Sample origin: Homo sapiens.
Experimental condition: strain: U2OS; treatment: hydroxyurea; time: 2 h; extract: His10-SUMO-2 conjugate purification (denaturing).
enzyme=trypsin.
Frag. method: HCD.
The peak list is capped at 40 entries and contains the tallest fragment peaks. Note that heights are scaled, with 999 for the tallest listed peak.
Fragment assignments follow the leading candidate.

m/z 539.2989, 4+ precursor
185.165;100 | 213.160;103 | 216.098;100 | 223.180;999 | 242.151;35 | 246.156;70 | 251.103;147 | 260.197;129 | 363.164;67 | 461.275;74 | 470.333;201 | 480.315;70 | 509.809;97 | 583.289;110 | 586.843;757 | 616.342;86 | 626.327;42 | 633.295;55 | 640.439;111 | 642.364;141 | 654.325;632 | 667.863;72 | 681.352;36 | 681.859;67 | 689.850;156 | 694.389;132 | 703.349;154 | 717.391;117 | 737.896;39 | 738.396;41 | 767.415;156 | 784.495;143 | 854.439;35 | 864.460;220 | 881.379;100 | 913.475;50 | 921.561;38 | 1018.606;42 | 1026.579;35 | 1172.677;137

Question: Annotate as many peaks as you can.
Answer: 216.098 int(SQ), 242.151 int(GAL), 251.103 int(YS), 260.197 y2+, 363.164 int(SFGA), 461.275 y8++, 470.333 y4+, 509.809 y9++, 583.289 b5+, 586.843 y11++, 626.327 a6+, 642.364 y12-NH3++, 654.325 b6+, 694.389 y13++, 767.415 b7+, 784.495 y7+, 854.439 b8+, 921.561 y8+, 1018.606 y9+, 1172.677 y11+

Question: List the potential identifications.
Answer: KYSFGALSQPGPHSVQPLLK
Reliability: very high
Not ruled out: none close

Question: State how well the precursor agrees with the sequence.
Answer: From the calculated m/z, 539.2981, an error of +1.5 ppm follows.